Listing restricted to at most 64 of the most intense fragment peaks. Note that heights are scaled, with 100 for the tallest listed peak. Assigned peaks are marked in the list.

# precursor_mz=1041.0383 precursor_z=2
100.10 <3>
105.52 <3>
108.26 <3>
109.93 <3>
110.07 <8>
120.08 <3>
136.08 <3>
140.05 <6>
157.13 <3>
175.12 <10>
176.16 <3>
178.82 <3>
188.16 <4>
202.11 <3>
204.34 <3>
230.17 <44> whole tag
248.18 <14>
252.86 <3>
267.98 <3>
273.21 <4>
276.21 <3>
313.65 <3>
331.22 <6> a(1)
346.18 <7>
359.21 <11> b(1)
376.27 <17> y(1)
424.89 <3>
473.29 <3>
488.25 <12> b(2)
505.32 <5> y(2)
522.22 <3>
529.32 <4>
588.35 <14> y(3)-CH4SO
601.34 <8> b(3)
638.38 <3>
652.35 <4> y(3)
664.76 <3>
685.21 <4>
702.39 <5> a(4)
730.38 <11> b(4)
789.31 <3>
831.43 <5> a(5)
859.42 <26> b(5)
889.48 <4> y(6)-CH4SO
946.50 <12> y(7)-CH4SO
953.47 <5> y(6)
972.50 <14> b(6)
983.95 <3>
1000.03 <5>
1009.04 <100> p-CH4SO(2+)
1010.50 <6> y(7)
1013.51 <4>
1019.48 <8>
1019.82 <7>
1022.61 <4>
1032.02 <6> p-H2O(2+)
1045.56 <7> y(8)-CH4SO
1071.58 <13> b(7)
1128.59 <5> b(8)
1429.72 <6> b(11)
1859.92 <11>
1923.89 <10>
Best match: (tmt)-EELEEIVGSVDM(ox)EK(tmt) (high, 99%)
PTMs: a TMT 6/10/11-plex tag on the N-terminus, oxidation on M12 and a TMT 6/10/11-plex tag on K14; Molecular formula: C83[13C]8H151N17[15N]2O33S; Mass error: -1.5 ppm; Matched intensity: 67%; Backbone bonds with an ion: 11 of 13; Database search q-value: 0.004; Protein: Class II aldolase/adducin N-terminal domain-containing protein (NEMVEDRAFT_v1g204900, A7S0I0); Protein positions: 164-177; Organism: Nematostella vectensis; Observed mass: 2080.062 Da; Residues the ladder does not order: S9-D11

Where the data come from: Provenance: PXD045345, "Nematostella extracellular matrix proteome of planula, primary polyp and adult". Sample: Nematostella vectensis. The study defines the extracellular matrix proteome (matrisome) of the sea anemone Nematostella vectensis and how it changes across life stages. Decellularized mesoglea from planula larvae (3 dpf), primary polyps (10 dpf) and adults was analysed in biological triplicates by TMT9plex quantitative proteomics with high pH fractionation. The sample: material: decellularized mesoglea (extracellular matrix). Digestion enzyme: trypsin. MS/MS acquired on Q Exactive.